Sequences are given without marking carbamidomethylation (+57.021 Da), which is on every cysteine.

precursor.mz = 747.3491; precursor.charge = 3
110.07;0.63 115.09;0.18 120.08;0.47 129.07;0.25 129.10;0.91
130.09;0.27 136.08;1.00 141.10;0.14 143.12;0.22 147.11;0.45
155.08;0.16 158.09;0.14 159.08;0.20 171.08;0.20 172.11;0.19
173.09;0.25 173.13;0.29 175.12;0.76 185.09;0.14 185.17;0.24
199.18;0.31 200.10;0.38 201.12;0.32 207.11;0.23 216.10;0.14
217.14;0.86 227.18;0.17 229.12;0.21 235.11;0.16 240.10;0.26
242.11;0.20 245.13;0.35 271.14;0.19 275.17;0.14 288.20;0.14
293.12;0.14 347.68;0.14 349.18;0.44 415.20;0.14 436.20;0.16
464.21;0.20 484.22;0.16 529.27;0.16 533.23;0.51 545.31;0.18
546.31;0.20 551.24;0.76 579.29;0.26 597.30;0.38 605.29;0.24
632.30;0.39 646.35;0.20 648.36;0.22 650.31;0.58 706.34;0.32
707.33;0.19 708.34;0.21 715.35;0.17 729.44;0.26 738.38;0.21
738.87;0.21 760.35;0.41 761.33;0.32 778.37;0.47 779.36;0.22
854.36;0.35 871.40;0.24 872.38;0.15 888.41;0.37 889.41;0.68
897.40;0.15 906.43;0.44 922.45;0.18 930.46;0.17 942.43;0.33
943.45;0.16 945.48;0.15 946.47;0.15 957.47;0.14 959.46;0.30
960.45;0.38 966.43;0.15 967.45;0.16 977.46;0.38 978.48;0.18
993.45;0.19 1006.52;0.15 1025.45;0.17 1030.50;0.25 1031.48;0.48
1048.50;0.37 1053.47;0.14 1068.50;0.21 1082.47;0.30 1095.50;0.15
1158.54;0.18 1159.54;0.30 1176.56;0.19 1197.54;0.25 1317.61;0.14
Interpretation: MLSTAYEQS[Dehydrated]AQAAQQVSDSSR, 0.25; alternatively MLS[Dehydrated]TAYEQSAQAAQQVSDSSR, 0.20; alternatively MLST[Dehydrated]AYEQSAQAAQQVSDSSR, 0.20; alternatively MLSTAYE[Dehydrated]QSAQAAQQVSDSSR, 0.20
Same sequence; the site is what is uncertain.
Source protein: Laminin subunit beta-3 (LAMB3, Q13751)
Marked peaks for the leading candidate:
m/z 136.08: imm. Y
m/z 155.08: internal TA-H2O
m/z 158.09: y(1)-NH3
m/z 173.09: internal TA
m/z 173.13: internal LS-CO
m/z 175.12: y(1)
m/z 200.10: internal AQ
m/z 201.12: internal LS
m/z 207.11: internal AY-CO
m/z 217.14: a(2)
m/z 235.11: internal AY
m/z 245.13: b(2)
m/z 271.14: internal AQA
m/z 349.18: y(3)
m/z 415.20: b(4)-H2O
m/z 464.21: y(4)
m/z 533.23: y(5)-H2O
m/z 551.24: y(5)
m/z 632.30: y(6)-H2O
m/z 650.31: y(6)
m/z 778.37: y(7)
m/z 888.41: y(8)-H2O
m/z 889.41: y(8)-NH3
m/z 906.43: y(8)
m/z 959.46: y(9)-H2O
m/z 960.45: y(9)-NH3
m/z 977.46: y(9)
m/z 993.45: b(9)
m/z 1030.50: y(10)-H2O
m/z 1031.48: y(10)-NH3
m/z 1048.50: y(10)
m/z 1158.54: y(11)-H2O
m/z 1159.54: y(11)-NH3
m/z 1176.56: y(11)

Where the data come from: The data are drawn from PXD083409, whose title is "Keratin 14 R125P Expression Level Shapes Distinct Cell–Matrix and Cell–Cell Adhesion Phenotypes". Origin (species): Homo sapiens. The sample: material: integrin adhesion complexes from keratinocytes; time: 72 h culture; extract: DTBP-crosslinked integrin adhesion complex isolation, in-gel trypsin digestion. Digestion was done with trypsin. The data come from Q Exactive HF.